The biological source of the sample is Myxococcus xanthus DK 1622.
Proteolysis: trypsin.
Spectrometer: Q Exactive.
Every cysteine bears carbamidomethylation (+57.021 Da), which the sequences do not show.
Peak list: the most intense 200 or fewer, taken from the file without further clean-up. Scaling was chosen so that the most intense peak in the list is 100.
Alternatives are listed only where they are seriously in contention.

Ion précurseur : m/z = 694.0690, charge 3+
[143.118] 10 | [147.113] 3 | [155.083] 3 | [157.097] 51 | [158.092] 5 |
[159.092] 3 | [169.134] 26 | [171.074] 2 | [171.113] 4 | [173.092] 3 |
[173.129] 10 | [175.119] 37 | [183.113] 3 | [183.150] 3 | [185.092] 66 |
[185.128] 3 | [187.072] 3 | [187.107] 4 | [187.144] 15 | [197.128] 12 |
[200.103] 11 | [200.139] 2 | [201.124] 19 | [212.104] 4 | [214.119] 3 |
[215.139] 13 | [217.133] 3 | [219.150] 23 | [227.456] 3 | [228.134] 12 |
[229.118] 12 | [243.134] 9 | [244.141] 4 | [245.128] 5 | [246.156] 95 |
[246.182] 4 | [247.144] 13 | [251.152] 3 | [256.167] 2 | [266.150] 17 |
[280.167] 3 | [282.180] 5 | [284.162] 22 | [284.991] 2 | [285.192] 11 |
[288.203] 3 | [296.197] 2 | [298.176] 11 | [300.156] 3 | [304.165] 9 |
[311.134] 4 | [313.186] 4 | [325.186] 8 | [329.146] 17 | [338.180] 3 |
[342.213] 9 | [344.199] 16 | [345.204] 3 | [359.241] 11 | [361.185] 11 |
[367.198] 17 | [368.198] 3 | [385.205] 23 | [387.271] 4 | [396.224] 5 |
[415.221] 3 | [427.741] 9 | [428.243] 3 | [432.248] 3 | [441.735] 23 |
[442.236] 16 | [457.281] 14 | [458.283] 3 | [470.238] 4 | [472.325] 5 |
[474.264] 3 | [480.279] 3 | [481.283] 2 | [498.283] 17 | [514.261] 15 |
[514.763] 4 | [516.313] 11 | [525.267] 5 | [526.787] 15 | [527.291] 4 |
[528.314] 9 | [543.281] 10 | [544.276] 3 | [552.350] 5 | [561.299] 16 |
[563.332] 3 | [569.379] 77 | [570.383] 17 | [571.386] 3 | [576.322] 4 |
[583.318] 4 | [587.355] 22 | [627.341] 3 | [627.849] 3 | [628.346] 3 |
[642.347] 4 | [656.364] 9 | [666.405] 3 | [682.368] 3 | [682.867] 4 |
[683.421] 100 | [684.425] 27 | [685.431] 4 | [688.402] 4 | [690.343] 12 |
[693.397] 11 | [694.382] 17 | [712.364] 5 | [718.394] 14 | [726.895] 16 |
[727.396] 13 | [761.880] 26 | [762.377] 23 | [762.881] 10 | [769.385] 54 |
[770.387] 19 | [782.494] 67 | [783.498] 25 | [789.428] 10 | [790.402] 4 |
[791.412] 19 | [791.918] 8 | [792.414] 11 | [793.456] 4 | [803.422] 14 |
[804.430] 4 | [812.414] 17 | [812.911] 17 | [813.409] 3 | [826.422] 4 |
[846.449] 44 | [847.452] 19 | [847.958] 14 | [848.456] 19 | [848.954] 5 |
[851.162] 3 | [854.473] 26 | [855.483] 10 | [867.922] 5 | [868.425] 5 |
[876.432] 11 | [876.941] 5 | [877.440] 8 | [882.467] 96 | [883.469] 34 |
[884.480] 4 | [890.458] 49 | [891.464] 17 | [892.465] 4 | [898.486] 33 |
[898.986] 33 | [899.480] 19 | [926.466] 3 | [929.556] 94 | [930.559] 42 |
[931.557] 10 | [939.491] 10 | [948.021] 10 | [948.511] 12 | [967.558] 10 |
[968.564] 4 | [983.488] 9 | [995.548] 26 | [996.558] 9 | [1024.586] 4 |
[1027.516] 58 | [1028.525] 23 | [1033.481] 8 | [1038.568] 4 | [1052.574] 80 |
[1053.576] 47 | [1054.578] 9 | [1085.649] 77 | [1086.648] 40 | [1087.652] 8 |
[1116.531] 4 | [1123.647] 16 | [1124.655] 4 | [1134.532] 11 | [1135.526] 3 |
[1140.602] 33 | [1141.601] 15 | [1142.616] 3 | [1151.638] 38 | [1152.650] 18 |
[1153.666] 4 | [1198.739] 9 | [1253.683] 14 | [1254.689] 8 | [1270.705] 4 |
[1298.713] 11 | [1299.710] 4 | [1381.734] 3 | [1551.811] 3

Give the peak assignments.
175.119 y1 +R | 288.203 y2 +L | 359.241 y3 +A | 472.325 y4 +L | 569.379 y5 +P | 285.192 y5(2+) | 683.421 y6 +N | 342.213 y6(2+) | 782.494 y7 +V | 929.556 y8 +F | 1085.649 y10 +GV | 1198.739 y11 +I | 244.141 b2 +SR | 470.238 b4 +PE | 583.318 b5 +L | 712.364 b6 +E | 769.385 b7 +G | 882.467 b8 +L | 441.735 b8(2+) | 995.548 b9 +I | 498.283 b9(2+) | 1052.574 b10 +G | 526.787 b10(2+) | 1151.638 b11 +V | 576.322 b11(2+) | 1298.713 b12 +F | 158.092 y1-NH3 | 552.350 y5-NH3 | 854.473 a8 | 967.558 a9 | 1024.586 a10 | 1123.647 a11 | 688.402 precursor-NH3(3+) | 143.118 internal GL-CO | 157.097 internal GV | 171.113 internal GL | 185.128 internal LA | 187.072 internal EG | 212.104 internal NP | 214.119 internal VN | 215.139 internal EL-CO | 219.150 internal VF-CO | 243.134 internal EL | 247.144 internal VF | 282.180 internal PLA | 300.156 internal LEG | 304.165 internal GVF | 325.186 internal NPL | 396.224 internal NPLA | 442.236 b8(2+) iso1 | 527.291 b10(2+) iso1 | 570.383 y5 iso1 | 571.386 y5 iso2 | 684.425 y6 iso1 | 685.431 y6 iso2 | 770.387 b7 iso1 | 783.498 y7 iso1 | 855.483 a8 iso1 | 883.469 b8 iso1 | 884.480 b8 iso2 | 930.559 y8 iso1 | 931.557 y8 iso2 | 968.564 a9 iso1 | 996.558 b9 iso1 | 1053.576 b10 iso1 | 1054.578 b10 iso2 | 1086.648 y10 iso1 | 1087.652 y10 iso2 | 1124.655 a11 iso1 | 1152.650 b11 iso1 | 1299.710 b12 iso1

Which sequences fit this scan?
SRPELEGLIGVFVNPLALR (near certain, 99%)
Probable co-eluting peptide: SPVTLEAQIIHSLESLDAR/3 at m/z 693.71, with 185.092 b2 | 246.156 y2 | 284.162 b3 | 361.185 y3 | 474.264 y4 | 561.299 y5 | 690.343 y6 | 803.422 y7 | 890.458 y8 | 1027.516 y9 | 1140.602 y10 | 1253.683 y11